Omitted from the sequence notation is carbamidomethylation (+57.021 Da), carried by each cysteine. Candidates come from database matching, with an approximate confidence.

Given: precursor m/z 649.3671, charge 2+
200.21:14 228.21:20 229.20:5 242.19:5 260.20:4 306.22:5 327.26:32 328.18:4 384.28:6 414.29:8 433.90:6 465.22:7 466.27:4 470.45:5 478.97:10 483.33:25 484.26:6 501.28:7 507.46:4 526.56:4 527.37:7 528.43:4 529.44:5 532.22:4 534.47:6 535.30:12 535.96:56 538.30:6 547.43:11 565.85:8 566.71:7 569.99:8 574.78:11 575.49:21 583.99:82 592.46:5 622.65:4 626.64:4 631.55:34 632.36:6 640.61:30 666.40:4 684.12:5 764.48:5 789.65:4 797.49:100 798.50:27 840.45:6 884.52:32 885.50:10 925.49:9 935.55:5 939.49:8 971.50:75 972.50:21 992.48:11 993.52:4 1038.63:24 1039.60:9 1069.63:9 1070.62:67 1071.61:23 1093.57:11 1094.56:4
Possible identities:
  NIVSSPGNRLQL (prob. 99%)
Molecular formula: C55H96N18O18
Calculated mass: 1296.7150 Da
Precursor mass error: +3.6 ppm
Backbone bonds with an ion: 9 of 11
From protein: Cubilin (CUBN, O60494)
Protein positions: 1767-1778
Measured neutral mass: 1296.720 Da
Order not shown by the fragments: P6-N8
Ion assignments: {"200.21": "a(2)", "228.21": "b(2)", "242.19": "y(2)-H2O", "260.20": "y(2)", "327.26": "b(3)", "414.29": "b(4)", "483.33": "b(5)-H2O", "501.28": "b(5)", "529.44": "y(4)", "535.96": "y(10)++", "583.99": "b(11)++", "592.46": "y(11)++", "640.61": "parent-H2O++", "797.49": "y(7)", "798.50": "y(7) isotope", "884.52": "y(8)", "885.50": "y(8) isotope", "925.49": "b(9)", "971.50": "y(9)", "972.50": "y(9) isotope", "1038.63": "b(10)", "1039.60": "b(10) isotope", "1070.62": "y(10)", "1071.61": "y(10) isotope"}

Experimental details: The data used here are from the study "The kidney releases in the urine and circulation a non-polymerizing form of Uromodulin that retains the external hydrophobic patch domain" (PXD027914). This one is from Homo sapiens. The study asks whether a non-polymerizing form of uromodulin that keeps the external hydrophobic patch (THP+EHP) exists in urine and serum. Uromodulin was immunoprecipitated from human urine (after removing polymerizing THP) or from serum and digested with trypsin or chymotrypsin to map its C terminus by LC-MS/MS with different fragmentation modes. Experimental condition: method: Orbitrap Fusion Lumos, chymotrypsin digest, CID. Proteolysis: chymotrypsin. Precursors were fragmented using CID. Fragments were measured at unit resolution, so match them within 0.5 m/z.